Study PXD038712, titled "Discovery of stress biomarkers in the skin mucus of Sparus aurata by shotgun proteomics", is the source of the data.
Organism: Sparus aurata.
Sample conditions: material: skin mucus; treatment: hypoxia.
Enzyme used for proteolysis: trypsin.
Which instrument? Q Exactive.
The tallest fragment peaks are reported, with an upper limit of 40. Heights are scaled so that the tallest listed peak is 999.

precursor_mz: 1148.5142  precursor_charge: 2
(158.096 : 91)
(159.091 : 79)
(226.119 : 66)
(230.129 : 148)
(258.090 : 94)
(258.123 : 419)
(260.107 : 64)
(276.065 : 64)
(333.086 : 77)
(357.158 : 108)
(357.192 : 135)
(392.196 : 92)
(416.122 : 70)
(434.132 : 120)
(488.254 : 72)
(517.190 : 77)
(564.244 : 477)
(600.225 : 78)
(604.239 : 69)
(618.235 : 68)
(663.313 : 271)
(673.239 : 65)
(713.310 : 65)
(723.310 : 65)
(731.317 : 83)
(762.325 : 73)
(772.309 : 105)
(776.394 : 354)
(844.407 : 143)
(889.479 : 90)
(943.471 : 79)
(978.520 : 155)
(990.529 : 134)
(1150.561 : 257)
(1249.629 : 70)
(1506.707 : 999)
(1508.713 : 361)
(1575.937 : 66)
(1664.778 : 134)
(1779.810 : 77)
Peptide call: WAVC[+57.0215]DGTPC[+57.0215]VC[+57.0215]TILVGDNMK (confident, 99%)
Mods: carbamidomethylation on C4, carbamidomethylation on C9 and carbamidomethylation on C11; Chemical formula: C96H154N26O31S4; Monoisotopic mass: 2295.0156 Da; Precursor mass error: -0.8 ppm; Backbone bonds with an ion: 13 of 19; Source protein: Epithelial cell adhesion molecule (EPCAM, A0A671V6T6); Position in protein: 28-47; Species: Sparus aurata; Measured neutral mass: 2295.014 Da
Fragment ions: [(392.20, "y3"), (564.24, "y5"), (663.31, "y6"), (776.39, "y7"), (889.48, "y8"), (990.53, "y9"), (1150.56, "y10"), (1249.63, "y11"), (1506.71, "y13"), (1664.78, "y15"), (1779.81, "y16"), (258.12, "b2"), (357.19, "b3"), (772.31, "b7-18"), (230.13, "a2"), (258.09, "internal PC[+57.0215]"), (260.11, "internal VC[+57.0215]"), (276.07, "internal C[+57.0215]D"), (333.09, "internal C[+57.0215]DG"), (357.16, "internal PC[+57.0215]V"), (434.13, "internal C[+57.0215]DGT"), (488.25, "internal C[+57.0215]TIL"), (517.19, "internal PC[+57.0215]VC[+57.0215]"), (618.24, "internal PC[+57.0215]VC[+57.0215]T"), (731.32, "internal PC[+57.0215]VC[+57.0215]TI"), (159.09, "imm. W")]